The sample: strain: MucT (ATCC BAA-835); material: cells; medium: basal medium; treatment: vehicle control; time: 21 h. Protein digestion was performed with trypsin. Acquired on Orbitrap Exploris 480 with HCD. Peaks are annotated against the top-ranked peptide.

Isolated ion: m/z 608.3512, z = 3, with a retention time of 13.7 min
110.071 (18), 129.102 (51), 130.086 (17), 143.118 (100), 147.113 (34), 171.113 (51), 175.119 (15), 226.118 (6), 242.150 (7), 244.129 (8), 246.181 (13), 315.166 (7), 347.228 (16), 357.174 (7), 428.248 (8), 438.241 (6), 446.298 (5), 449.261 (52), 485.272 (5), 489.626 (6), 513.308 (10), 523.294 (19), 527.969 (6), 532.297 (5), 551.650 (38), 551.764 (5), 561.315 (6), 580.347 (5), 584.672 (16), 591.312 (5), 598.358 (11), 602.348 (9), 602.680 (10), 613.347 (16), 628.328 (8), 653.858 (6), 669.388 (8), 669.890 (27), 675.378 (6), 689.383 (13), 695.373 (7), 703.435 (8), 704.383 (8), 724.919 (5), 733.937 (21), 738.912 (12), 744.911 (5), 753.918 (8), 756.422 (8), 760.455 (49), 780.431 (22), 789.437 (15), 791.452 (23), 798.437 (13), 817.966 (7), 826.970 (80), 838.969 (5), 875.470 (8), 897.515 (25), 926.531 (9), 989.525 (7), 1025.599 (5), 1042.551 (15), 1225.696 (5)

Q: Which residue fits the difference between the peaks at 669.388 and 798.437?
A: Measured gap 129.049 versus residue mass 129.043: a match to glutamate (E).

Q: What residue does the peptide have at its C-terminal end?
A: K, lysine.

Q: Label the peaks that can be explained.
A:
  147.113 y1
  246.181 y2
  347.228 y3
  446.298 y4
  703.435 y7
  760.455 y8
  897.515 y9
  449.261 y9(2+)
  513.308 y10(2+)
  1225.696 y12
  613.347 y12(2+)
  669.890 y13(2+)
  733.937 y14(2+)
  791.452 y15(2+)
  527.969 y15(3+)
  826.970 y16(2+)
  551.650 y16(3+)
  584.672 y17(3+)
  171.113 b2
  242.150 b3
  357.174 b4
  485.272 b5
  598.358 b6
  669.388 b7
  798.437 b8
  926.531 b9
  532.297 b10(2+)
  689.383 b14(2+)
  738.912 b15(2+)
  789.437 b16(2+)
  838.969 b17(2+)
  129.102 y1-H2O
  130.086 y1-NH3
  817.966 y16-H2O(2+)
  580.347 b6-H2O
  780.431 b8-H2O
  523.294 b10-H2O(2+)
  143.118 a2
  602.348 p-H2O(3+)
  602.680 p-NH3(3+)
  244.129 internal DK
  315.166 internal ADK
  428.248 internal ADKL
  110.071 imm H

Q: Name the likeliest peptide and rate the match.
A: AVADKLAEKHGGSIVTVK
Chance of being right: 0.99